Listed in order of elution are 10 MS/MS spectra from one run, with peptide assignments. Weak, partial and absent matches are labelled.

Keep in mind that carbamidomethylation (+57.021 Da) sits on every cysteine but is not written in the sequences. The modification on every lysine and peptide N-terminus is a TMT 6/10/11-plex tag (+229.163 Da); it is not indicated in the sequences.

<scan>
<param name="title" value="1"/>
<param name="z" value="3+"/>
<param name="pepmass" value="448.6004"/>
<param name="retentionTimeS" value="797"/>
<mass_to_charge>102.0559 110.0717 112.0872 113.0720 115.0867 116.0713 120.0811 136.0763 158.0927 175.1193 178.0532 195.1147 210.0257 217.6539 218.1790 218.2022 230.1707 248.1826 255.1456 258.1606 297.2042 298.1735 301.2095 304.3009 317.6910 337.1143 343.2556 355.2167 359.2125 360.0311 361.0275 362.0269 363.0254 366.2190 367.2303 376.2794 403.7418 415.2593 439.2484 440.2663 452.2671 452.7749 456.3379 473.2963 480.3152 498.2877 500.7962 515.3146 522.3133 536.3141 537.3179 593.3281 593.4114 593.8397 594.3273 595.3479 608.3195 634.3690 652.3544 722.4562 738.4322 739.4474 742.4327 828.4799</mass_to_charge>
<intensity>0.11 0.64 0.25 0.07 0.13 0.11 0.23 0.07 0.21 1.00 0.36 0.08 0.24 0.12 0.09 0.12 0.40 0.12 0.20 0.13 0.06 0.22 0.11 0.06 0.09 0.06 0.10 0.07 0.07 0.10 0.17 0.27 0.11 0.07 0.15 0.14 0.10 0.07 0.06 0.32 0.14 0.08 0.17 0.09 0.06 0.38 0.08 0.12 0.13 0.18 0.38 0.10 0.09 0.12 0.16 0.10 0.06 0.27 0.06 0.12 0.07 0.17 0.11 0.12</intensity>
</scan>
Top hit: ERPPPPPAPR isolated at M+1
P(correct): 99%
Other candidates: none
PTMs: only the fixed ones
Calculated mass: 1341.7720 Da
Explained intensity: 49%
From protein: Tudor domain-containing protein 7 (Tdrd7, Q9R1R4)
Annotated peaks: 175.1193 is y1, 440.2663 is y4, 537.3179 is y5, 634.3690 is y6, 317.6910 is y6(2+), 366.2190 is y7(2+), 828.4799 is y8, 359.2125 is b1, 515.3146 is b2, 258.1606 is b2(2+), 355.2167 is b4(2+), 403.7418 is b5(2+), 452.2671 is b6(2+), 500.7962 is b7(2+), 536.3141 is b8(2+), 158.0927 is y1-17, 255.1456 is y2-17, 498.2877 is b2-17, 595.3479 is b3-17, 298.1735 is b3-17(2+), 195.1147 is PP internal, 102.0559 is imm. E, 112.0872 is imm. R-17, 230.1707 is whole tag

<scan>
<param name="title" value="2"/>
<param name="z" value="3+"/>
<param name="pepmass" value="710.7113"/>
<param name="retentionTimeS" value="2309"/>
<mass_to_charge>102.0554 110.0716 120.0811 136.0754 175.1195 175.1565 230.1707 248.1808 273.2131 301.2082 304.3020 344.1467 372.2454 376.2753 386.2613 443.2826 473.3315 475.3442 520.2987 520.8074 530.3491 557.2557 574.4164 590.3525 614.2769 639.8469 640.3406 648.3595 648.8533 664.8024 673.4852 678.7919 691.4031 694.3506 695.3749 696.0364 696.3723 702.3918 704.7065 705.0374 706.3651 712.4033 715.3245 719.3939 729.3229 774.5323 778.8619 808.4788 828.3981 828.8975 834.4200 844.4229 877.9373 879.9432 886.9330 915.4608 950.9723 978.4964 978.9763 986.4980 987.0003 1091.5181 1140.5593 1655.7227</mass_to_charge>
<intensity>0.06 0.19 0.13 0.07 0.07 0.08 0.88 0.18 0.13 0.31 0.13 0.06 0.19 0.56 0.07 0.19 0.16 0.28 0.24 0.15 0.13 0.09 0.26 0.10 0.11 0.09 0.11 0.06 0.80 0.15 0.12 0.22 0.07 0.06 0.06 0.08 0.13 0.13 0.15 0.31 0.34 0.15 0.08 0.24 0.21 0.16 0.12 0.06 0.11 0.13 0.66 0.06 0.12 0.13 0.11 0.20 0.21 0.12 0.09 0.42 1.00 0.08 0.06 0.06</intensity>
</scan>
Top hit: no peptide assigned

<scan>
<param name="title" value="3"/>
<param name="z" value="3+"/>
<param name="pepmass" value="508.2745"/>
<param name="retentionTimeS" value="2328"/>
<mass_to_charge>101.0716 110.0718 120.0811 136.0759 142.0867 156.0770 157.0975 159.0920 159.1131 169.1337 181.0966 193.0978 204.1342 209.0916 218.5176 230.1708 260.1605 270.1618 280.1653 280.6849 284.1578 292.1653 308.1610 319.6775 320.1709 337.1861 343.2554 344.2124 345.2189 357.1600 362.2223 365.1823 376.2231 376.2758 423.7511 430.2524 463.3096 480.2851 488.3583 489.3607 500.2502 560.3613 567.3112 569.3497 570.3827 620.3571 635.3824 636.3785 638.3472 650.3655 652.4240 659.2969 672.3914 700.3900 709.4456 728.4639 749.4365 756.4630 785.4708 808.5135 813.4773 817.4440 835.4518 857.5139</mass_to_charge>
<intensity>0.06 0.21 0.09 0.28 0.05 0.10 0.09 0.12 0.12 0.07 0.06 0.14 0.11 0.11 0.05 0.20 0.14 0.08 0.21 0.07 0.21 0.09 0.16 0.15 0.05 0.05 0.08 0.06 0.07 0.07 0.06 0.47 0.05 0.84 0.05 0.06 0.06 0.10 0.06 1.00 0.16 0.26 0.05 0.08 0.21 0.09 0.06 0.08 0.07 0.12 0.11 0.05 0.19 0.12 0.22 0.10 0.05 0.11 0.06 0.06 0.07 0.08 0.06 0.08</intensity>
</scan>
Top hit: EAHAILPMQFH
P(correct): 45%
Other candidates: none
Annotated peaks: 156.0770 is y1, 659.2969 is y5, 430.2524 is b2, 567.3112 is b3, 284.1578 is b3(2+), 638.3472 is b4, 319.6775 is b4(2+), 376.2231 is b5(2+), 423.7511 is b6-18(2+), 101.0716 is imm. Q, 110.0718 is imm. H, 120.0811 is imm. F, 230.1708 is whole tag

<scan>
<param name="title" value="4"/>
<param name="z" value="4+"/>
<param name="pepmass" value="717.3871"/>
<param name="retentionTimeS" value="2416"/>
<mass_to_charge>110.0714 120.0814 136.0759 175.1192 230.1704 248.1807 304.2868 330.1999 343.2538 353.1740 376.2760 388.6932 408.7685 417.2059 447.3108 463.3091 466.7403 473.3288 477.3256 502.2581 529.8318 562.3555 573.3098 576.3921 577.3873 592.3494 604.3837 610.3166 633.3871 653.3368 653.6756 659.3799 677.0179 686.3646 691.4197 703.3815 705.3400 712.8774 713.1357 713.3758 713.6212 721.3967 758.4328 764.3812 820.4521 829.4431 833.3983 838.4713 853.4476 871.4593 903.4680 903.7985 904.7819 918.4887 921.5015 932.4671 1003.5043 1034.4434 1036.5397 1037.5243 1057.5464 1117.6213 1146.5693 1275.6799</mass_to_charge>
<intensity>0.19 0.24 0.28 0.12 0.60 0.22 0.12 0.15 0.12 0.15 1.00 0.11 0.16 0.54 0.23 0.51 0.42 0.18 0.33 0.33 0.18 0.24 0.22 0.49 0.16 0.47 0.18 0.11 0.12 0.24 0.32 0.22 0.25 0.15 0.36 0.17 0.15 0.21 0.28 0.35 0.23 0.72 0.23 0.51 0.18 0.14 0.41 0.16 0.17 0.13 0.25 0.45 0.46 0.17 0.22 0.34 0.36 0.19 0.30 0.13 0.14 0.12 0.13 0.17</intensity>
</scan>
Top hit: KQTIENSQGAYQEAFDISK, carrying a sodium ion in place of a proton (+21.982 Da) at an undetermined site
P(correct): 40%
Other candidates: none
Annotated peaks: 376.2760 is y1, 463.3091 is y2, 576.3921 is y3, 691.4197 is y4, 408.7685 is b3(2+), 529.8318 is b5(2+), 758.4328 is b10(2+), 712.8774 is precursor-18(4+), 713.1357 is precursor-17(4+), 120.0814 is imm. F, 136.0759 is imm. Y, 230.1704 is whole tag

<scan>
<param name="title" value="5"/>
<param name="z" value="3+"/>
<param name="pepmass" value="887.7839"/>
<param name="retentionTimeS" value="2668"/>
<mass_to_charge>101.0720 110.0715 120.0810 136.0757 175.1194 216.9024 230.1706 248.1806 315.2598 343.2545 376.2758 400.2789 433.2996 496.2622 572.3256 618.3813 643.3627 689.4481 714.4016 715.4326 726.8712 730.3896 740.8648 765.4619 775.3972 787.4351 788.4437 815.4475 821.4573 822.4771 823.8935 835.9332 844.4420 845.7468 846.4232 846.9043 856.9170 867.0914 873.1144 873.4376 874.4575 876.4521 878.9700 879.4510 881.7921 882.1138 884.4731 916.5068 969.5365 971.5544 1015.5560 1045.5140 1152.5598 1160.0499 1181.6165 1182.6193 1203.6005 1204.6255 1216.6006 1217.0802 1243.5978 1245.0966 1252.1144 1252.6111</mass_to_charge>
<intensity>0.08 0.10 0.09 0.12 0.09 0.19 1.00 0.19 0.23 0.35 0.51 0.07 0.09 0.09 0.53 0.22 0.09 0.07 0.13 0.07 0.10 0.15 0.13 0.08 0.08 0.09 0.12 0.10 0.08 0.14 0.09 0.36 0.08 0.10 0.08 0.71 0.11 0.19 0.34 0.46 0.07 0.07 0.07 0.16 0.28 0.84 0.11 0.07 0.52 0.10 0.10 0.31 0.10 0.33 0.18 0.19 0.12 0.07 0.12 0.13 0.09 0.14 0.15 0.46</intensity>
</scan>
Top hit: IGGDAATTVNNNTPDFGFGGQK with a sodium ion in place of a proton (+21.982 Da); the site is not settled
P(correct): 90%
Other candidates: none
From protein: Far upstream element-binding protein 2 (Khsrp, Q99PF5)
Annotated peaks: 376.2758 is y1, 618.3813 is y4, 822.4771 is y6, 969.5365 is y7, 1203.6005 is y9, 823.8935 is y13(2+), 873.4376 is y14(2+), 1045.5140 is y18(2+), 1160.0499 is y21(2+), 343.2545 is b1, 400.2789 is b2, 572.3256 is b4, 643.3627 is b5, 714.4016 is b6, 815.4475 is b7, 916.5068 is b8, 1015.5560 is b9, 315.2598 is a1, 881.7921 is precursor-18(3+), 882.1138 is precursor-17(3+), 101.0720 is imm. Q, 120.0810 is imm. F, 230.1706 is whole tag

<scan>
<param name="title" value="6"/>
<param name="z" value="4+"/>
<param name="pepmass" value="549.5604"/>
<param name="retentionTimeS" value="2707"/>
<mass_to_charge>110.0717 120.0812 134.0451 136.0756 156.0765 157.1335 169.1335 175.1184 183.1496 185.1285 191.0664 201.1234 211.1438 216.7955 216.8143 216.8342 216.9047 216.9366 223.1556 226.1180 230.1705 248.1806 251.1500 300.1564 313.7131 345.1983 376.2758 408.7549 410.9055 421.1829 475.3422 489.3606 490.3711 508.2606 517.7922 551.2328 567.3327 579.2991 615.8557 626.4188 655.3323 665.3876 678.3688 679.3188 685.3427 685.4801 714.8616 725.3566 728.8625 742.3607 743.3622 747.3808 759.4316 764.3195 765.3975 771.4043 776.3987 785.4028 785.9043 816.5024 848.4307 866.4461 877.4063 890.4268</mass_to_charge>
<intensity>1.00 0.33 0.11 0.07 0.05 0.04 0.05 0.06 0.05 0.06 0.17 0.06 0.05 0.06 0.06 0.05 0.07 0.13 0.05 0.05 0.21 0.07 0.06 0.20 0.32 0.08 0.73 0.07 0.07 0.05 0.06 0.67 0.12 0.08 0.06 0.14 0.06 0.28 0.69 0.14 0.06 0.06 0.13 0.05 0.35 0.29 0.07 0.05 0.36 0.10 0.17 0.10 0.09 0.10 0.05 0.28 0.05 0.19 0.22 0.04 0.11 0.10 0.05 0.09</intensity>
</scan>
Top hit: DYAVSTVPVADSLHLK with a sodium ion in place of a proton (+21.982 Da); the site is not settled
P(correct): 90%
Other candidates: none
From protein: N(G),N(G)-dimethylarginine dimethylaminohydrolase 1 (Ddah1, O08557)
Annotated peaks: 376.2758 is y1, 489.3606 is y2, 626.4188 is y3, 313.7131 is y3(2+), 517.7922 is y7(2+), 567.3327 is y8(2+), 615.8557 is y9(2+), 410.9055 is y9(3+), 665.3876 is y10(2+), 759.4316 is y12(2+), 345.1983 is b1, 508.2606 is b2, 579.2991 is b3, 678.3688 is b4, 765.3975 is b5, 866.4461 is b6, 747.3808 is b5-18, 848.4307 is b6-18, 201.1234 is TV internal, 223.1556 is LH-28 internal, 251.1500 is LH internal, 110.0717 is imm. H, 136.0756 is imm. Y, 230.1705 is whole tag

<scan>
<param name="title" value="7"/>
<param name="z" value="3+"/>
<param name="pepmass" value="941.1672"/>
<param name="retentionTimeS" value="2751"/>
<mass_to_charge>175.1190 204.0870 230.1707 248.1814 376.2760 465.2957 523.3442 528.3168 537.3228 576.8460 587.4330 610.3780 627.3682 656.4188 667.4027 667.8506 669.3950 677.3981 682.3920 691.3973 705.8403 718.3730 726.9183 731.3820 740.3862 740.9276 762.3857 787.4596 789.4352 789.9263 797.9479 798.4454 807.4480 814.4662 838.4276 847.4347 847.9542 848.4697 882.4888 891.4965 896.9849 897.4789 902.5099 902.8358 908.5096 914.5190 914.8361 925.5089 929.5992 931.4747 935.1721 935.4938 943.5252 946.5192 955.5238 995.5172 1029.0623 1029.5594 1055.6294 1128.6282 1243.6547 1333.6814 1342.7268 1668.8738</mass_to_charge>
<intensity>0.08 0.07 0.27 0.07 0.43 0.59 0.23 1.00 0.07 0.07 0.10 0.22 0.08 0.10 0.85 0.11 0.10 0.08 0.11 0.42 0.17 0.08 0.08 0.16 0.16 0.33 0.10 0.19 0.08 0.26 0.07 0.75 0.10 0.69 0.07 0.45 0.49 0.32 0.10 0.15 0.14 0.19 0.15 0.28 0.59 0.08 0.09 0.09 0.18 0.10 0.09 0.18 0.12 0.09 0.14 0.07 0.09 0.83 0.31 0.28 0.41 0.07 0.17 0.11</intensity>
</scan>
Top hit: KLGGDGS[Phospho]PTQVDVSQFGSFK
P(correct): 98%
Other candidates: none
PTMs: phosphorylation on S7
Calculated mass: 2820.4668 Da
Explained intensity: 74%
From protein: Microtubule-associated protein 1B (Map1b, P15205)
Annotated peaks: 376.2760 is y1, 523.3442 is y2, 610.3780 is y3, 667.4027 is y4, 814.4662 is y5, 1029.5594 is y7, 1128.6282 is y8, 1243.6547 is y9, 1342.7268 is y10, 1668.8738 is y13, 587.4330 is b1, 465.2957 is b5(2+), 740.3862 is b10(2+), 789.9263 is b11(2+), 847.4347 is b12(2+), 925.5089 is y6-17, 1055.6294 is b7-98, 528.3168 is b7-98(2+), 576.8460 is b8-98(2+), 1333.6814 is b9-18, 627.3682 is b9-98(2+), 667.8506 is b9-17(2+), 691.3973 is b10-98(2+), 731.3820 is b10-18(2+), 740.9276 is b11-98(2+), 798.4454 is b12-98(2+), 838.4276 is b12-18(2+), 891.4965 is b14-98(2+), 931.4747 is b14-18(2+), 955.5238 is b15-98(2+), 995.5172 is b15-18(2+), 1029.0623 is b16-98(2+), 908.5096 is precursor-98(3+), 935.1721 is precursor-18(3+), 935.4938 is precursor-17(3+), 230.1707 is whole tag

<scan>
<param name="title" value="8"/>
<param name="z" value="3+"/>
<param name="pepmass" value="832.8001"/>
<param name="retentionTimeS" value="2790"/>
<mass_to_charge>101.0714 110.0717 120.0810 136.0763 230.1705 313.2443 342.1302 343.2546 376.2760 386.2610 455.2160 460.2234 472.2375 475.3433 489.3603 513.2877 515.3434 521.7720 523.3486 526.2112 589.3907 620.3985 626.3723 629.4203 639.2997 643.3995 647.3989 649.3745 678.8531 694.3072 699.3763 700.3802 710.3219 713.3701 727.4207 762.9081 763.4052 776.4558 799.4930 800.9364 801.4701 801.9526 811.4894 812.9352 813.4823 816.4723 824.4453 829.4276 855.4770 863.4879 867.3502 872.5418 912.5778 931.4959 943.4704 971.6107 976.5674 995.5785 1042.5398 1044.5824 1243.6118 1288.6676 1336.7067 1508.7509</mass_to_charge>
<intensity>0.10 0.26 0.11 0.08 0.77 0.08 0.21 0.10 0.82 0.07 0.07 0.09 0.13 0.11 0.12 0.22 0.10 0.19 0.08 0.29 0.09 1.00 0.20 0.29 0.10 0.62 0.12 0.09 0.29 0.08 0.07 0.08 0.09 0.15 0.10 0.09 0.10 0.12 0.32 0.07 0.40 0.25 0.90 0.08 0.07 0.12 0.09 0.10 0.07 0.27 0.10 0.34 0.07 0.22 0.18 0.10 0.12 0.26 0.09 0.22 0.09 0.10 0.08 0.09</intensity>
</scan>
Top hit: LTAQPAPSPEDLALSM[Oxidation]GT[Dehydrated]IK
P(correct): 90%
Other candidates: none
PTMs: oxidation on M16 and dehydration on T18
Calculated mass: 2495.3711 Da
Explained intensity: 45%
Annotated peaks: 376.2760 is y1, 489.3603 is y2, 629.4203 is y4, 776.4558 is y5, 863.4879 is y6, 976.5674 is y7, 343.2546 is b1, 515.3434 is b3, 643.3995 is b4, 811.4894 is b6, 995.5785 is b8, 1336.7067 is b11, 799.4930 is y6-64, 912.5778 is y7-64, 626.3723 is b4-17, 342.1302 is PED internal, 455.2160 is PEDL internal, 639.2997 is PSPEDL internal, 101.0714 is imm. Q, 230.1705 is whole tag

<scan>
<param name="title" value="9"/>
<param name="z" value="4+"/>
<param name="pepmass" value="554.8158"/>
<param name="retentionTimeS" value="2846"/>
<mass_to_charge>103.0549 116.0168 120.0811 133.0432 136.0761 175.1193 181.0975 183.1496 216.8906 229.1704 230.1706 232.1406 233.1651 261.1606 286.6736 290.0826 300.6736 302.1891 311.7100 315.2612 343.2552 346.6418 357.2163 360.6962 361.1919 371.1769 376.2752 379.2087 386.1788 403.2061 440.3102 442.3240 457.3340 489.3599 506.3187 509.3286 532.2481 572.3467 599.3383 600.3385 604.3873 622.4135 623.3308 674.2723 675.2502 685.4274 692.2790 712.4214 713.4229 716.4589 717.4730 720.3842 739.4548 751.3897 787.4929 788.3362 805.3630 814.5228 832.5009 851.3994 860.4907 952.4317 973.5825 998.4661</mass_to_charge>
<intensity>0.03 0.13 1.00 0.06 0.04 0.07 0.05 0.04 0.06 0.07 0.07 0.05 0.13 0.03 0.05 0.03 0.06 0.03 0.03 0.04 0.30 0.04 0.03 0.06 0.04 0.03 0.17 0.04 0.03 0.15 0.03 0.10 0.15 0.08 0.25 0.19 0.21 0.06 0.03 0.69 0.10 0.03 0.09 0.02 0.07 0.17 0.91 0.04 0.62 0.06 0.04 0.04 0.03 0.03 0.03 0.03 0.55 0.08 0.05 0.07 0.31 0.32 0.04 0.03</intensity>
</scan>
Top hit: LYPIAN[Deamidated]GNNQSPIDIK
P(correct): 65%
Other candidates: LYPIANGNN[Deamidated]QSPIDIK, probability 10%; LYPIANGN[Deamidated]NQSPIDIK, probability 10%
From protein: Carbonic anhydrase 1 (Ca1, B0BNN3)
Annotated peaks, assuming the first: 376.2752 is y1, 489.3599 is y2, 604.3873 is y3, 717.4730 is y4, 814.5228 is y5, 343.2552 is b1, 506.3187 is b2, 716.4589 is b4, 787.4929 is b5, 315.2612 is a1, 136.0761 is imm. Y, 230.1706 is whole tag

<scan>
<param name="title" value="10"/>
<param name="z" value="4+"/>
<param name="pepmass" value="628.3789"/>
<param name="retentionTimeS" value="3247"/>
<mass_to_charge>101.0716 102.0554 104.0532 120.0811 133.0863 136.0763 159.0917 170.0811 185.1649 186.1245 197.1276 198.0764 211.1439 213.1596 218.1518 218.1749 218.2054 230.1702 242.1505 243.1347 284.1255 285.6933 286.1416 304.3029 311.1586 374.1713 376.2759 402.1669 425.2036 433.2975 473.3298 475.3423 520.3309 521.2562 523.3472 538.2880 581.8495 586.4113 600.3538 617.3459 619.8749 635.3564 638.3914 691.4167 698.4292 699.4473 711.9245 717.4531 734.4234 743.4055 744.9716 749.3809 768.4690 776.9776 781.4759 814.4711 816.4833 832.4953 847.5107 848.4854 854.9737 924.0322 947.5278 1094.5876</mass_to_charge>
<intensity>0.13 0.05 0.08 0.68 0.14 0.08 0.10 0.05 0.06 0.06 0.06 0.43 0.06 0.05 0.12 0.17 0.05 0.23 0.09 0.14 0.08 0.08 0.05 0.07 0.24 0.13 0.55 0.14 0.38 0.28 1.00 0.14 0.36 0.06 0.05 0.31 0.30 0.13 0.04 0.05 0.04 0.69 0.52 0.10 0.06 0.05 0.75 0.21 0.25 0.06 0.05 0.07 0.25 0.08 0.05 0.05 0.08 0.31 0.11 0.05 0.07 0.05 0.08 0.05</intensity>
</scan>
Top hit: YKPVTDLFLQLVDSGK
P(correct): 99%
Other candidates: none
PTMs: only the fixed ones
Calculated mass: 2509.4764 Da
Explained intensity: 51%
From protein: Leucine-rich PPR motif-containing protein, mitochondrial (Lrpprc, Q5SGE0)
Annotated peaks: 376.2759 is y1, 433.2975 is y2, 520.3309 is y3, 635.3564 is y4, 734.4234 is y5, 847.5107 is y6, 581.8495 is b6(2+), 638.3914 is b7(2+), 711.9245 is b8(2+), 768.4690 is b9(2+), 832.4953 is b10(2+), 617.3459 is y4-18, 185.1649 is LV-28 internal, 197.1276 is PV internal, 213.1596 is LV internal, 242.1505 is LQ internal, 101.0716 is imm. Q, 120.0811 is imm. F, 136.0763 is imm. Y, 230.1702 is whole tag

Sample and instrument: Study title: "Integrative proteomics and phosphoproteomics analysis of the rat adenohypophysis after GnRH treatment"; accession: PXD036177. The sample originates from Rattus norvegicus. The sample: material: adenohypophysis; multiplexed conditions: negative control and GnRH (gonadorelin) treated. Cleaved with trypsin. Precursors were fragmented using HCD; instrument: Q Exactive HF.